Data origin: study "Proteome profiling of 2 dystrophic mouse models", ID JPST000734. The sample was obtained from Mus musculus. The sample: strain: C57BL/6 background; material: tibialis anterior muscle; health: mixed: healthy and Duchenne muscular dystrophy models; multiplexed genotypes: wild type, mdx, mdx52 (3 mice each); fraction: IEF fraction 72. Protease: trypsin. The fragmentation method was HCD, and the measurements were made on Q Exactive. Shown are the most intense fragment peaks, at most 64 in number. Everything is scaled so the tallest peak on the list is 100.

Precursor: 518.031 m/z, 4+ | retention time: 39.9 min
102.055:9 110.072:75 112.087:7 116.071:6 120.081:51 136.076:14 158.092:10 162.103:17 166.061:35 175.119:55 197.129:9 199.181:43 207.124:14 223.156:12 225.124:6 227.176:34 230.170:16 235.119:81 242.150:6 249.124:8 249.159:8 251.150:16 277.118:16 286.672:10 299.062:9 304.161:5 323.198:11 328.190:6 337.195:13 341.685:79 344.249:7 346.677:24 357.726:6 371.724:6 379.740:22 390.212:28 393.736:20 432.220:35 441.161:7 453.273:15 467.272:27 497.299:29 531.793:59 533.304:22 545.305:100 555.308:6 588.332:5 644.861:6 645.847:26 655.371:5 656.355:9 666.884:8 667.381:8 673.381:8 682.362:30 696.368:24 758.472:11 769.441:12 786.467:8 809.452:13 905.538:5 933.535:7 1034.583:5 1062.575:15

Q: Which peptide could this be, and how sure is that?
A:
1) (tmt)-RGETIFEIDPHLQER (secure, 99%)

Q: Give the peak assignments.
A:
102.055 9 immonium E
110.072 75 immonium H
112.087 7 immonium R-NH3
116.071 6 unassigned
120.081 51 immonium F
136.076 14 unassigned
158.092 10 y1-NH3
162.103 17 unassigned
166.061 35 unassigned
175.119 55 y1
197.129 9 unassigned
199.181 43 unassigned
207.124 14 int PH-CO
223.156 12 int HL-CO
225.124 6 unassigned
227.176 34 unassigned
230.170 16 intact tag
235.119 81 int PH
242.150 6 int LQ
249.124 8 int FE-CO
249.159 8 unassigned
251.150 16 int HL
277.118 16 int FE
286.672 10 b3^2
299.062 9 unassigned
304.161 5 y2
323.198 11 unassigned
328.190 6 b4-H2O^2
337.195 13 b4^2
341.685 79 y5^2
344.249 7 unassigned
346.677 24 unassigned
357.726 6 unassigned
371.724 6 unassigned
379.740 22 unassigned
390.212 28 y6^2
393.736 20 b5^2
432.220 35 y3
441.161 7 unassigned
453.273 15 unassigned
467.272 27 b6^2
497.299 29 unassigned
531.793 59 b7^2
533.304 22 unassigned
545.305 100 y4
555.308 6 b3-NH3
588.332 5 b8^2
644.861 6 unassigned
645.847 26 b9^2
655.371 5 b4-H2O
656.355 9 b4-NH3
666.884 8 unassigned
667.381 8 unassigned
673.381 8 b4
682.362 30 y5
696.368 24 unassigned
758.472 11 a5
769.441 12 b5-NH3
786.467 8 b5
809.452 13 unassigned
905.538 5 a6
933.535 7 b6
1034.583 5 a7
1062.575 15 b7